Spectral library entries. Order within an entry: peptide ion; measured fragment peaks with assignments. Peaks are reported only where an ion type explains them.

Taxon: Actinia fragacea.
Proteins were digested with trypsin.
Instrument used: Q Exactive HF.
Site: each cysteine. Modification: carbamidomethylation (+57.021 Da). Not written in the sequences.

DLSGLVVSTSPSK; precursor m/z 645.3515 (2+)
129.1022;13 "y1-H2O",
147.1125;8 "y1",
201.1229;100 "a2",
229.1178;34 "b2",
258.1442;16 "int LSG",
313.1865;13 "y3-H2O",
331.1971;34 "y3",
355.1601;18 "b4-H2O",
373.1712;17 "b4",
418.2285;15 "y4",
458.2613;11 "a5",
486.2570;9 "b5",
606.3075;34 "y6",
705.3754;45 "y7",
804.4446;40 "y8",
974.5486;13 "y10",
1061.5828;26 "y11"
Reliability: high